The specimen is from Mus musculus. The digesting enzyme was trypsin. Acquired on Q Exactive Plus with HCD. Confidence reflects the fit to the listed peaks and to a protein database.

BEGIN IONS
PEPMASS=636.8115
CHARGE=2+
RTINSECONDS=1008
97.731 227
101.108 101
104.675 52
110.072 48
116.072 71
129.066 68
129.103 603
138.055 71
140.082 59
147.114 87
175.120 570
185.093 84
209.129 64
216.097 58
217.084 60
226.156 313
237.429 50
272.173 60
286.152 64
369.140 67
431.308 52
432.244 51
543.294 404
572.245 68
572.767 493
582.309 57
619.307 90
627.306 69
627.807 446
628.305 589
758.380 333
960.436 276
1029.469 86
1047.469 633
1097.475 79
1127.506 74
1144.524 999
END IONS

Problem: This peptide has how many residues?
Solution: Residue count: 12.

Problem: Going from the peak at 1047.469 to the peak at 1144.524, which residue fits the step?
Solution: Gap: 97.055 | Match: proline (P) | Residue mass: 97.053

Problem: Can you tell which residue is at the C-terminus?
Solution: Arginine [R].

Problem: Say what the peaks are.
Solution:
* 101.108 = a1
* 175.120 = y1
* 185.093 = int PS
* 209.129 = b2-NH3
* 216.097 = int SQ
* 226.156 = b2
* 272.173 = y2
* 543.294 = y5
* 572.767 = y11 2+
* 627.807 = precursor-H2O 2+
* 628.305 = precursor-NH3 2+
* 758.380 = y7
* 960.436 = y9
* 1029.469 = y10-H2O
* 1047.469 = y10
* 1127.506 = y11-NH3
* 1144.524 = y11

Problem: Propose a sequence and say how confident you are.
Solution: KPSSDSQPSSPR
Reliability: firm
Lower-ranked matches: none in contention

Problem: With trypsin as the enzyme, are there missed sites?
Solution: Zero.

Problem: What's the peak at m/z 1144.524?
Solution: The peak at m/z 1144.524 is y11: the last 11 residues (PSSDSQPSSPR), charge 1+.